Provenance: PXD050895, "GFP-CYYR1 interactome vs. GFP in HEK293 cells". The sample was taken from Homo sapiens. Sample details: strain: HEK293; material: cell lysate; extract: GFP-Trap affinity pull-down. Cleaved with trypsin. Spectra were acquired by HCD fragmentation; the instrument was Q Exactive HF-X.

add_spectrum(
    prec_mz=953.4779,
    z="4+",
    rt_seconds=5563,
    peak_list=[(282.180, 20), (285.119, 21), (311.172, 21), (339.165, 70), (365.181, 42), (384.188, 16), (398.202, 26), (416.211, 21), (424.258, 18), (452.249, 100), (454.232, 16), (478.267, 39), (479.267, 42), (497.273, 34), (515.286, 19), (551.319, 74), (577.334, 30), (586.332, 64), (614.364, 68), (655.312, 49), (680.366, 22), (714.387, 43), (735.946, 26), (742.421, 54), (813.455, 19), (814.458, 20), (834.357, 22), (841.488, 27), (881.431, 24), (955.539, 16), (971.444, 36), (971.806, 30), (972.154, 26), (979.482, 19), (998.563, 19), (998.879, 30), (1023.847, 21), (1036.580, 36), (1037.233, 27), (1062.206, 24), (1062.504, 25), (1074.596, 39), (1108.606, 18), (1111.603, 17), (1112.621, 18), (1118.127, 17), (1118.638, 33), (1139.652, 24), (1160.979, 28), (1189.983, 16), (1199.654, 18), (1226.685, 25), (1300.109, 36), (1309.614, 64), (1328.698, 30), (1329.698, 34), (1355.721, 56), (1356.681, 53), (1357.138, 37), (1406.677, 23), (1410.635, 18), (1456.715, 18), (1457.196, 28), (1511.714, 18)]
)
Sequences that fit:
1. LSQSVIDGVTVLGGQFHDYGLLTTPQLHYMVYCR | 0.90
Modified residues: none
Elemental formula: C172H264N44O50S2
Error: -2.2 ppm
Share of listed intensity explained: 17%
Bond coverage: 8 of 33
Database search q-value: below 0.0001
Source protein: Phosphoacetylglucosamine mutase (PGM3, O95394)
Protein's organism: Homo sapiens
Measured neutral mass: 3809.882 Da
Assigned peaks: [(311.172, "b3-H2O"), (398.202, "b4-H2O"), (416.211, "b4"), (497.273, "b5-H2O"), (515.286, "b5"), (655.312, "y10++"), (834.357, "y6"), (979.482, "y16++"), (1300.109, "y22++"), (1309.614, "y10"), (1456.715, "y25++"), (1511.714, "y12")]